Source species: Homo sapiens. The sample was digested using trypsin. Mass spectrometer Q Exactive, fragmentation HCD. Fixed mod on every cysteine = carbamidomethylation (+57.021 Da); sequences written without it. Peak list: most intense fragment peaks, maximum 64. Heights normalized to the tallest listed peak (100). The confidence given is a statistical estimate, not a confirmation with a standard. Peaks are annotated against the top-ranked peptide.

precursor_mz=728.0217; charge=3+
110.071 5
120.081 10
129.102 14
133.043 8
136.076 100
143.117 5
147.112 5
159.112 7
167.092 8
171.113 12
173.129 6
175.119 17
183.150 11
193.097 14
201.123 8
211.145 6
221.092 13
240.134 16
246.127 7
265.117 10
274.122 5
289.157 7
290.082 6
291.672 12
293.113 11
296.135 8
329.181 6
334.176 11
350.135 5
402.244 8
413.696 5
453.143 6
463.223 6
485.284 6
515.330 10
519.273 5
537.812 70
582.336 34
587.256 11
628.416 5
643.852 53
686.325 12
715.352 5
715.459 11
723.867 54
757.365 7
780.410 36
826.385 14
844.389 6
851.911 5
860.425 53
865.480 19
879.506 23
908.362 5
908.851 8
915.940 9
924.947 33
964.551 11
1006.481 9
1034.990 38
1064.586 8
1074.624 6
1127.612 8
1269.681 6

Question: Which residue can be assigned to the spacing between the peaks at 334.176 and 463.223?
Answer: They sit 129.047 apart, and that matches glutamate (E) (residue mass 129.043).

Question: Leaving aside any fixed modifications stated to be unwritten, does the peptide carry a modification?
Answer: None.

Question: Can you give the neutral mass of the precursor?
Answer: Take the m/z, subtract 1.00728, multiply what remains by 3, and you get 2181.043 Da.

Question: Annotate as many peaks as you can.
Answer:
| m/z | ion |
|---|---|
| 175.119 | y1 +R |
| 1074.624 | y9 |
| 537.812 | y9(2+) |
| 643.852 | y11(2+) +PD |
| 723.867 | y12(2+) +C |
| 780.410 | y13(2+) +L |
| 860.425 | y14(2+) +C |
| 924.947 | y15(2+) +E |
| 1006.481 | y16(2+) +Y |
| 1034.990 | y17(2+) +G |
| 171.113 | b2 +IG |
| 334.176 | b3 +Y |
| 463.223 | b4 +E |
| 1269.681 | y11-17 |
| 715.352 | y12-17(2+) |
| 851.911 | y14-17(2+) |
| 915.940 | y15-18(2+) |
| 143.117 | a2 |
| 193.097 | int(GY-28) |
| 221.092 | int(GY) |
| 246.127 | int(CL-28) |
| 265.117 | int(YE-28) |
| 274.122 | int(CL) |
| 290.082 | int(EC) |
| 293.113 | int(YE) |
| 350.135 | int(GYE) |
| 453.143 | int(YEC) |
| 120.081 | immonium F |
| 133.043 | immonium C(cam) |
| 136.076 | immonium Y |

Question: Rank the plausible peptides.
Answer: IGYECLCPDGFQLVAQRR, 99%

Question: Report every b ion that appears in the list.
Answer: b2, b3 and b4.